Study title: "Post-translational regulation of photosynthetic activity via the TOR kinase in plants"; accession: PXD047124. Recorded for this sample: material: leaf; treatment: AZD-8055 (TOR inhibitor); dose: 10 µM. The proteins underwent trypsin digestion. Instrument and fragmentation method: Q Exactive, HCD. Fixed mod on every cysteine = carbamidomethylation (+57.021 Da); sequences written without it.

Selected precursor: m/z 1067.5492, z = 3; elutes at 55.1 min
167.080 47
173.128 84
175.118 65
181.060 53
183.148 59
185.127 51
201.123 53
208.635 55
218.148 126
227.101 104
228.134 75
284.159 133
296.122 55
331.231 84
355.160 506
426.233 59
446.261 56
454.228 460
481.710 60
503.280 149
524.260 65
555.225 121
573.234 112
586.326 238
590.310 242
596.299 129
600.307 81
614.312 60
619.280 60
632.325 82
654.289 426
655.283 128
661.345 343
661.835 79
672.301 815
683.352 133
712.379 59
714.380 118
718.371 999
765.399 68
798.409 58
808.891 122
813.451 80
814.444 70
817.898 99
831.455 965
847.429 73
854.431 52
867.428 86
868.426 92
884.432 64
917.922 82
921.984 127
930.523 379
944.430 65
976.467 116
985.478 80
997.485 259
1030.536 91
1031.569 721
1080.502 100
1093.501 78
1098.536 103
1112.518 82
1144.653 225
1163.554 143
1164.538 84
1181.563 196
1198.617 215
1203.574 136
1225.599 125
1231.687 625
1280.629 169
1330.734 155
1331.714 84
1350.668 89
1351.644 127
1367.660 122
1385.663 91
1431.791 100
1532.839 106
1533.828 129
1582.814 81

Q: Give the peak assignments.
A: 218.148 is y2 +AK, 331.231 is y3 +L, 446.261 is y4 +D, 503.280 is y5 +G, 590.310 is y6 +S, 661.345 is y7 +A, 718.371 is y8 +G, 831.455 is y9 +I, 930.523 is y10 +V, 1031.569 is y11 +T, 1144.653 is y12 +I, 1231.687 is y13 +S, 1330.734 is y14 +V, 1431.791 is y15 +T, 1532.839 is y16 +T, 573.234 is b5, 672.301 is b6 +V, 1112.518 is b10, 1225.599 is b11 +L, 201.123 is y2-NH3, 813.451 is y9-H2O, 814.444 is y9-NH3, 555.225 is b5-H2O, 654.289 is b6-H2O, 655.283 is b6-NH3, 185.127 is int LA, 227.101 is int PE, 228.134 is int QV, 355.160 is int PEQ, 454.228 is int PEQV, 683.352 is int PLTELE

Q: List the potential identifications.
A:
1. SMPEQVPLTELENAETTVSITVIGASGDLAK (confident)

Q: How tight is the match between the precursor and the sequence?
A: That is an error of +2.7 ppm, since the calculated m/z is 1067.5463.